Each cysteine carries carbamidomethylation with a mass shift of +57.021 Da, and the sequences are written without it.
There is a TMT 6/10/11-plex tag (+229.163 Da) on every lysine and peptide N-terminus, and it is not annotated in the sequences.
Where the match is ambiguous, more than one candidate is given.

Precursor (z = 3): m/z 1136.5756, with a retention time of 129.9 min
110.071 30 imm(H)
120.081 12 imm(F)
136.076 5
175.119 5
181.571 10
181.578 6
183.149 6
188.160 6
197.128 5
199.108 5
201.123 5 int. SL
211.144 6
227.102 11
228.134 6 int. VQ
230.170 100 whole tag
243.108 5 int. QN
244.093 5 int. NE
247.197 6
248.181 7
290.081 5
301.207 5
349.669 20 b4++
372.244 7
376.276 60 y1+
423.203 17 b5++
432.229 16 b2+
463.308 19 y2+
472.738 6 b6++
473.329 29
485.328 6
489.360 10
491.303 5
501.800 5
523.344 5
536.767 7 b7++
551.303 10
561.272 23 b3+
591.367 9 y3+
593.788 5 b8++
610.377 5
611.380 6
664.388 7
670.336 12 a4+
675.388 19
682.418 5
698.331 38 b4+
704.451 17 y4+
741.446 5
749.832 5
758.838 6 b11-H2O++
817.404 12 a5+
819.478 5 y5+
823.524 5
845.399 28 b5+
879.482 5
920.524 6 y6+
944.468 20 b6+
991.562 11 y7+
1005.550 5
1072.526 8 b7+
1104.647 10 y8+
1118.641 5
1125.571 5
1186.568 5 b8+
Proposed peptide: SDEHFVQNCTSLNSLNEVIATDLQSK, probability 0.99
Elemental formula: C139[13C]8H237N37[15N]2O51S | Intensity explained: 69% | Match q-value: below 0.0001 | Source protein: Phosphatidylinositol 3,4,5-trisphosphate-dependent Rac exchanger 2 protein (Prex2, Q3LAC4) | Taxon: Mus musculus

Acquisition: The sample material stems from Mus musculus. Sample details: strain: C57BL/6J background; material: hippocampus; time: postnatal day 20; extract: total proteome (phospho-enrichment flow-through), high-pH reversed-phase fraction; tmt mix: 5 control and 5 Ndr1/2 double knockout hippocampi; fraction: high-pH fraction 4. The protease here was trypsin. Spectra from Orbitrap Eclipse, fragmentation method HCD.